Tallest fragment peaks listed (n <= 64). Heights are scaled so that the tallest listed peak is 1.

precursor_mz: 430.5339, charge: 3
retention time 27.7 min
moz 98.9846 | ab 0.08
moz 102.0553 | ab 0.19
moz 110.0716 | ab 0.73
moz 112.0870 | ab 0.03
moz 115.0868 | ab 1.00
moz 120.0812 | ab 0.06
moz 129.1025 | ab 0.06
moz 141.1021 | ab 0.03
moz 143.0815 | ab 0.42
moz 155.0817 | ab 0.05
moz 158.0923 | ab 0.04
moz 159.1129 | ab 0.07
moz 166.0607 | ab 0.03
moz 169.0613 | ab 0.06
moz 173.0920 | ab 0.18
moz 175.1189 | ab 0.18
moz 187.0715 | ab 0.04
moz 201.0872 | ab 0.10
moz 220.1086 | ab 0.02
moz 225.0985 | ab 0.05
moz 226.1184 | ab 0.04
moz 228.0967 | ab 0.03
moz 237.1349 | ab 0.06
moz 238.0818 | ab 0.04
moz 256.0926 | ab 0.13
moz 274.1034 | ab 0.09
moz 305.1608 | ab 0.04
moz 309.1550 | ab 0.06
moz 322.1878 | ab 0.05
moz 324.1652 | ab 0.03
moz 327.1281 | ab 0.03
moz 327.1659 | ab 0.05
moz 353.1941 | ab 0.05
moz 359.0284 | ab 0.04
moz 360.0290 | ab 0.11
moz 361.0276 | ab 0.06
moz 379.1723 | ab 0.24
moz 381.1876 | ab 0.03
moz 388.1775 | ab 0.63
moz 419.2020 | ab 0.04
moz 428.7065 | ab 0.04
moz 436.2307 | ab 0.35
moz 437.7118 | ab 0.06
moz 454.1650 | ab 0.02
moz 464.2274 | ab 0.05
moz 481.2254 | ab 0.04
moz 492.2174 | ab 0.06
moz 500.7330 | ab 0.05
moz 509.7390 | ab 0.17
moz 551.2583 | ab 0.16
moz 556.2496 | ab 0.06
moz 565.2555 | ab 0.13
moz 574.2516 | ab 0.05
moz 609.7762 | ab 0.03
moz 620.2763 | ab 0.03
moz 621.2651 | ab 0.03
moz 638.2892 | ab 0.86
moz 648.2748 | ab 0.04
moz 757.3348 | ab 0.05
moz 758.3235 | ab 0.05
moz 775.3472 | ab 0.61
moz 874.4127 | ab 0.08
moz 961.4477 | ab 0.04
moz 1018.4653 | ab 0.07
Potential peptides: {"AAEGSVHSDNFR": "99%"}
PTMs: none; Precursor error: +0.2 ppm; Bonds covered: 11 of 11; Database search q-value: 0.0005; Measured neutral mass: 1288.580 Da; Order not fixed by the main ion series: none
Peak annotations:
ion	m/z
a2	115.0868
y5	638.2892
imm H	110.0716
y6^2	388.1775
y6	775.3472
b2	143.0815
y3	436.2307
y6-H2O^2	379.1723
imm E	102.0553
y1	175.1189
int AE-CO	173.0920
y9^2	509.7390
y4	551.2583
int EGS-H2O	256.0926
y10-H2O^2	565.2555
int AE	201.0872
int EGS	274.1034
y7	874.4127
y9	1018.4653
imm F	120.0812
y7^2	437.7118
int EG-H2O	169.0613
int VH	237.1349
y2	322.1878
y9-H2O^2	500.7330
y6-NH3	758.3235
int HS	225.0985
y6-H2O	757.3348
y2-NH3	305.1608
int EG	187.0715
y1-NH3	158.0923
y3-NH3	419.2020
y8^2	481.2254
y8	961.4477
y7-H2O^2	428.7065
y5-H2O	620.2763
imm R-NH3	112.0870
y11^2	609.7762
y5-NH3	621.2651
int SVH	324.1652
int GSVH	381.1876
int HSDN	454.1650

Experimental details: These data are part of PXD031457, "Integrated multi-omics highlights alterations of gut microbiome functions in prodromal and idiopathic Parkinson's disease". Multi-omics study (metagenomics, metatranscriptomics, metabolomics and metaproteomics) of fecal microbiomes from people with Parkinson's disease, people with idiopathic REM sleep behaviour disorder (a prodrome of Parkinson's disease) and healthy controls. These runs are label-free metaproteomics of stool samples, aimed at functional differences of the gut microbiome between the groups. The sample: organism: human gut metagenome; material: feces. The protease used was trypsin. MS/MS acquired on Q Exactive HF.